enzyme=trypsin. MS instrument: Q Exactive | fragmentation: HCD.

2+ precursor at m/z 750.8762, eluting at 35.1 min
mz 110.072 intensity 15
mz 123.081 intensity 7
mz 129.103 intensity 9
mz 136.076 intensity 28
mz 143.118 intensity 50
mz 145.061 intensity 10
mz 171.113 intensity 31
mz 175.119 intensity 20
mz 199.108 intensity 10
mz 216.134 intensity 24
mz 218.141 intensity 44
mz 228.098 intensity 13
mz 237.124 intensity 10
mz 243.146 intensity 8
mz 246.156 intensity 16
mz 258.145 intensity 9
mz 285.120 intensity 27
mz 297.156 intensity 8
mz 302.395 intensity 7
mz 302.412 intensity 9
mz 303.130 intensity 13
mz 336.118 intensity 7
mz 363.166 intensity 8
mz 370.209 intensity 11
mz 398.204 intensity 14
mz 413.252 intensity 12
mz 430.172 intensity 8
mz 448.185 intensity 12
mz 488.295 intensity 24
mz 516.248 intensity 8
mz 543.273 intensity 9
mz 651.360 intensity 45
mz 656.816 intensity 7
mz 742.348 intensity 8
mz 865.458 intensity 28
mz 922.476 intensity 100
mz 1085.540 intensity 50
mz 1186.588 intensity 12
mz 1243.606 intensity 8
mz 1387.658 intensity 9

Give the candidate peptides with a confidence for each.
IGSGTYGDVYK(+114.04)AR (confidence 99%)

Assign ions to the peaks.
ion	m/z
immonium Y	136.076
a2	143.118
internal GS	145.061
b2	171.113
y1	175.119
y2	246.156
b3	258.145
b4-H2O	297.156
internal GSGT	303.130
internal YGD	336.118
b5-H2O	398.204
y3	488.295
y8^2+	543.273
y4	651.360
y11-H2O^2+	656.816
y6	865.458
y7	922.476
y8	1085.540
y9	1186.588
y10	1243.606
y12	1387.658

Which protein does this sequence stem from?
Mitogen-activated protein kinase kinase kinase kinase 3 (MAP4K3, Q8IVH8), residues 22 to 34.

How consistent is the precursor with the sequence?
The expected m/z is 750.8757, making the error +0.7 ppm.

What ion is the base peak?
At m/z 922.476: y7, corresponding to the last 7 residues (GDVYKAR), charge 1+.